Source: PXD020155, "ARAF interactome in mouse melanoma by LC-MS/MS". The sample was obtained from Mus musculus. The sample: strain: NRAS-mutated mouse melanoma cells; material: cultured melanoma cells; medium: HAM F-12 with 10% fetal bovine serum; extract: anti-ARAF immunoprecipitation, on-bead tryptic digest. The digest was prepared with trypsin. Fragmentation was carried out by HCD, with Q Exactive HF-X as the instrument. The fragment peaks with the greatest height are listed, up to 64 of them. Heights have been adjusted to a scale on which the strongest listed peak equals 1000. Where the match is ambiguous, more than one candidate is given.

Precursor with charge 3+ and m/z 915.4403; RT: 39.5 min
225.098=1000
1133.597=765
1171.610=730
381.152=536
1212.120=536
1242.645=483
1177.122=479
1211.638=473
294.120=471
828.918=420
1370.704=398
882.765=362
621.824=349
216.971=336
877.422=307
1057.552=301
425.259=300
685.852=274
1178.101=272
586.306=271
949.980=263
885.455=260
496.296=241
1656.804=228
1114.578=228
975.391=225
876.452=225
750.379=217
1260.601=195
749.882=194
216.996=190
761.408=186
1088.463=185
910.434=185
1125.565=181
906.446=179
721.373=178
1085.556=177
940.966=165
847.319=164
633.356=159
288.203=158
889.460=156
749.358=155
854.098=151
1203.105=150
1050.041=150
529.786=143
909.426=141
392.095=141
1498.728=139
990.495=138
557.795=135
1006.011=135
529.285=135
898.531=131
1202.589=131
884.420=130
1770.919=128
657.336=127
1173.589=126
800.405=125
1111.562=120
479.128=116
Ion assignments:
ion	m/z
y2	288.203
y3	425.259
y4	496.296
y5	633.356
y6	761.408
y7	889.460
y9	1057.552
y9²⁺	529.285
y10	1114.578
y10²⁺	557.795
y11	1171.610
y11²⁺	586.306
y12	1242.645
y12²⁺	621.824
y13²⁺	657.336
y14	1370.704
y14²⁺	685.852
y15²⁺	721.373
y16²⁺	749.882
y17²⁺	800.405
y18	1656.804
y18²⁺	828.918
y19²⁺	885.455
y24²⁺	1133.597
y25²⁺	1177.122
y26²⁺	1260.601
b2	225.098
b3	392.095
b4	479.128
b8	847.319
b9	975.391
b10	1088.463
y19-H2O²⁺	876.452
y20-NH3²⁺	940.966
y26-H3PO4²⁺	1211.638
b3-H3PO4	294.120
b4-H3PO4	381.152
b8-H3PO4	749.358
b9-H3PO4	877.422
b10-H3PO4	990.495
p-H3PO4³⁺	882.765
p-H2O³⁺	909.426
y9²⁺ isotope	529.786
y16²⁺ isotope	750.379
Ranked matches: {"SHS(ph)SPASLQLGTGAGAAGGPAQQHAHLR": 0.55, "SHSS(ph)PASLQLGTGAGAAGGPAQQHAHLR": 0.40}
From protein: WW domain-containing transcription regulator protein 1 (Wwtr1, Q9EPK5)
Location: 87-114
Precursor neutral mass: 2743.299 Da